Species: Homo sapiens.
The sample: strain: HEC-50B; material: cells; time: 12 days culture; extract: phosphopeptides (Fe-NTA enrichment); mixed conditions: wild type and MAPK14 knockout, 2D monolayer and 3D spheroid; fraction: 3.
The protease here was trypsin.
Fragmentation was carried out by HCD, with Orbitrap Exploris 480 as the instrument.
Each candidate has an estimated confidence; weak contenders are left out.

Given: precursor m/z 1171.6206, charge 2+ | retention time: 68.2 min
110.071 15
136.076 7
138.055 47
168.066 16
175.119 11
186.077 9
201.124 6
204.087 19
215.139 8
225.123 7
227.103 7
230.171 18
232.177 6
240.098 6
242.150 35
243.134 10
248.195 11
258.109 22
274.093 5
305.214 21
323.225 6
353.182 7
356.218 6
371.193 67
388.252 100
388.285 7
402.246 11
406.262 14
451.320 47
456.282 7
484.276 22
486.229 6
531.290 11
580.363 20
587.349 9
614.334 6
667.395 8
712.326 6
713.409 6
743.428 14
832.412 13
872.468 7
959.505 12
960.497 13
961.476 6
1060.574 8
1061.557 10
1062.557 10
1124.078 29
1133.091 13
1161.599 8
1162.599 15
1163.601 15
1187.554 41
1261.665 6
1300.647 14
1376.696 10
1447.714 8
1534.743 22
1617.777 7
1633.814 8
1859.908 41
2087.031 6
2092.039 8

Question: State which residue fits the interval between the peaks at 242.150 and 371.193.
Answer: Spacing 129.043 -> glutamate (E), residue mass 129.043.

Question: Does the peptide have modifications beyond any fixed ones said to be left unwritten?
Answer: Yep: a TMTpro tag on K17.

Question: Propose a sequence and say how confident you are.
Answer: IQEIIEQLDVTTSEYEK[+304.2071] (prob. 99%)

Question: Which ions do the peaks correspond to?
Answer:
136.076,Y immonium
225.123,b2-17
242.150,b2
305.214,cleaved tag
353.182,b3-18
356.218,internal EII
371.193,b3
451.320,y1
456.282,a4
484.276,b4
580.363,y2
743.428,y3
872.468,y4
959.505,y5
1161.599,y7

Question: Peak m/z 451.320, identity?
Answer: The peak at m/z 451.320 is the ion y1, which here means the last residue (K), charge 1+.

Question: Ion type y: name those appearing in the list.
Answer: y1, y2, y3, y4, y5 and y7.